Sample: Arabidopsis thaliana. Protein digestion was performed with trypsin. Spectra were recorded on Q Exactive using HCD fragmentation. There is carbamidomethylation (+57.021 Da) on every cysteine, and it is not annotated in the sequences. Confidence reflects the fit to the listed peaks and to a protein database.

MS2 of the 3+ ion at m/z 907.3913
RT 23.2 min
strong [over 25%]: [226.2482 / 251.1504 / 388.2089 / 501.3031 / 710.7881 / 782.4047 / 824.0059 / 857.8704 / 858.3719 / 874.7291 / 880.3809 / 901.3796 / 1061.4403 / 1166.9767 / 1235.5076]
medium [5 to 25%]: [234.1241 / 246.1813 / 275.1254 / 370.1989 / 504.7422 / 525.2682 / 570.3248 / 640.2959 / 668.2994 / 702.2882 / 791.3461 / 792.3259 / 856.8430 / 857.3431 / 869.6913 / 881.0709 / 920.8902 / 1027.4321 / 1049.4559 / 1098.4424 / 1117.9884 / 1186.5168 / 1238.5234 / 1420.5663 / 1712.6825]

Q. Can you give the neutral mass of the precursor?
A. Mass (neutral) 2719.152 Da, computed as (m/z − 1.00728) × 3.

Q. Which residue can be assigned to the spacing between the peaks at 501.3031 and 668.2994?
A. With a residue mass of 166.9984, serine (S) with phosphorylation matches the gap of 166.9963.

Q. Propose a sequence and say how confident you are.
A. IHHHDSSSSSESEYEKPDS[+79.9663]PSAVK
Assignment confidence: almost certain
Runners-up: -

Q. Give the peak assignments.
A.
874.7291,precursor-H3PO4+++
251.1504,b2
501.3031,y5
824.0059,y22+++
880.3809,y8
388.2089,b3
1235.5076,y22++
782.4047,y8-H3PO4
858.3719,y15-H2O++ isotope
710.7881,b13++
1166.9767,y21++
1061.4403,b19-H3PO4++
857.8704,y15-H2O++
920.8902,b16++
1117.9884,y21-H3PO4++
1186.5168,y22-H3PO4++
857.3431,b15++ isotope
246.1813,y2
792.3259,b14++
856.8430,b15++
668.2994,y6
869.6913,y23+++
504.7422,y9++
1420.5663,b13
1712.6825,b15
640.2959,b5
1098.4424,y20++
570.3248,y6-H3PO4
1049.4559,y20-H3PO4++
525.2682,b4
275.1254,int. HH
370.1989,b3-H2O